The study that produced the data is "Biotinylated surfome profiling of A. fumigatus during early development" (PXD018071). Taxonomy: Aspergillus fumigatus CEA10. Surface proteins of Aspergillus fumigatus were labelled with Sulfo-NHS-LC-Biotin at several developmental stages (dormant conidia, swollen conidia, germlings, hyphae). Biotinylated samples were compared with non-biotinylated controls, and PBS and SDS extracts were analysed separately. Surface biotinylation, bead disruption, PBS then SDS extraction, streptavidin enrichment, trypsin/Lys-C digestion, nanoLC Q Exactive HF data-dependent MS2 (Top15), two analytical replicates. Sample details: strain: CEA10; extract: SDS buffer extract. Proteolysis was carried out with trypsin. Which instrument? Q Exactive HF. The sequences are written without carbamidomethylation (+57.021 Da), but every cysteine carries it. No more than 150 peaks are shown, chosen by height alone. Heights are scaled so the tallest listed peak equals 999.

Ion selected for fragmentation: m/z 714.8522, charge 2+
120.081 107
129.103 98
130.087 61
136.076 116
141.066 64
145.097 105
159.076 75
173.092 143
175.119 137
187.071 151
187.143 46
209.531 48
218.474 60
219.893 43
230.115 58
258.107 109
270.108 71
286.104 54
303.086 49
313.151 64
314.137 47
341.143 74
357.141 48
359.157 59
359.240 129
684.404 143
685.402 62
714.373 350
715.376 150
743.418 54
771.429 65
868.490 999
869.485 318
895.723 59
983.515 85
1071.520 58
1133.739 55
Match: ADATSDPSPLDAIR (prob. 0.99)
Mods: none; Elemental formula: C59H97N17O24; Mass error: +0.4 ppm; Share of listed intensity explained: 54%; Backbone bonds with an ion: 9 of 13; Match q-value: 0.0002; Observed mass: 1427.690 Da
Peak annotations: int. AT-CO = 145.097 | a2 = 159.076 | int. AT = 173.092 | y1 = 175.119 | b2 = 187.071 | a3 = 230.115 | b3 = 258.107 | b4-H2O = 341.143 | b4 = 359.157 | y3 = 359.240 | y6 = 684.404 | y6 iso1 = 685.402 | y7 = 771.429 | y8 = 868.490 | y9 = 983.515